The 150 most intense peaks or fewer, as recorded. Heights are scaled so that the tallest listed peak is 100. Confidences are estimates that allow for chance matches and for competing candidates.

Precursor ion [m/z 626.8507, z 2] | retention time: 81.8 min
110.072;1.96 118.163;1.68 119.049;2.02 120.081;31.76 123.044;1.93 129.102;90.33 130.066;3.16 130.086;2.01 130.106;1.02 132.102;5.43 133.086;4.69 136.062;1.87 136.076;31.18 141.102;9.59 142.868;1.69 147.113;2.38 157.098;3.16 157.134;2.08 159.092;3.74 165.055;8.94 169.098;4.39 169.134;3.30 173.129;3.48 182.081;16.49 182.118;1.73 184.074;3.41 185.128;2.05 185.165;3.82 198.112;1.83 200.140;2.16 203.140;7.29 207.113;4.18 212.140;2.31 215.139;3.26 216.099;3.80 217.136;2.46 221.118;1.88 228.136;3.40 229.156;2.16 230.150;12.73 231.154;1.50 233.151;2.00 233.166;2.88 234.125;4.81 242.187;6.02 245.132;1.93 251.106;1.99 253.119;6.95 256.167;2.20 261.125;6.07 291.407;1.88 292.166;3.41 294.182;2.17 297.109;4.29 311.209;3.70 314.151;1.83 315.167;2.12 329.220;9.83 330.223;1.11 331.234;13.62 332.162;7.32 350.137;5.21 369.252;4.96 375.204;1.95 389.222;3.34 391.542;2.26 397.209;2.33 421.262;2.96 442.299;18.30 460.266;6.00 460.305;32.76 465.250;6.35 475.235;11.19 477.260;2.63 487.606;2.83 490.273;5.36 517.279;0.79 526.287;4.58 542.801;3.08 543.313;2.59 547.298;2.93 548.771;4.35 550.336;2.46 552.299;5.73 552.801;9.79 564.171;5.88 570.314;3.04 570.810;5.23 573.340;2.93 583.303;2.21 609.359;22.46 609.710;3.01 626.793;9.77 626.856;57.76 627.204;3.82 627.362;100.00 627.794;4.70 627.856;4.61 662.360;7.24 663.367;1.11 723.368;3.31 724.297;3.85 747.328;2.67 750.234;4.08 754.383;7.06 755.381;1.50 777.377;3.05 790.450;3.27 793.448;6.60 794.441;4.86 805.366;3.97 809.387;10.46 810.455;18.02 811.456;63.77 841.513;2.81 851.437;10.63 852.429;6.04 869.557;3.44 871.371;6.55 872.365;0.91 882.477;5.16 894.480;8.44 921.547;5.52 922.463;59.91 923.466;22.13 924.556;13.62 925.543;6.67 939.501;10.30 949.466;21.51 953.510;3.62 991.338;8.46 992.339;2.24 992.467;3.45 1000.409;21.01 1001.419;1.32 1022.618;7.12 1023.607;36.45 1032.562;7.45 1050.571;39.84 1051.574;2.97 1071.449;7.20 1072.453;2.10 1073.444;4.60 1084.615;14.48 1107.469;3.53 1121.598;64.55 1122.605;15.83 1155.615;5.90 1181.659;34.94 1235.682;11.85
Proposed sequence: APYKSDFLKAL
Confidence: 0.99
Mods: none
Chemical formula: C60H93N13O16
Share of listed intensity explained: 36%
Bond coverage: 9 of 10
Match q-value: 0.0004
Precursor neutral mass: 1251.687 Da
Fragment annotation: 120.081 imm. F | 132.102 y1 | 136.076 imm. Y | 141.102 a2 | 169.098 b2 | 185.128 y2-H2O | 203.140 y2 | 314.151 b3-H2O | 331.234 y3 | 332.162 b3 | 350.137 int(SDF) | 389.222 int(PYK) | 460.266 b4 | 517.279 b9-NH3^2+ | 542.801 y9^2+ | 547.298 b5 | 552.299 b10-H2O^2+ | 552.801 b10-NH3^2+ | 626.856 parent^2+ | 793.448 y7 | 809.387 b7 | 894.480 a8 | 921.547 y8 | 922.463 b8 | 923.466 b8 13C | 1032.562 b9-H2O | 1050.571 b9 | 1051.574 b9 13C | 1084.615 y9 | 1121.598 b10 | 1122.605 b10 13C | 1181.659 y10

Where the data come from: Organism(s): Homo sapiens. Recorded for this sample: material: primary tumor tissue (colon); clinical group: colorectal adenocarcinoma; extract: HLA class I peptides (W6/32 immunoprecipitation). Digestion protocol: none (no protease). These spectra were measured on Orbitrap Ascend.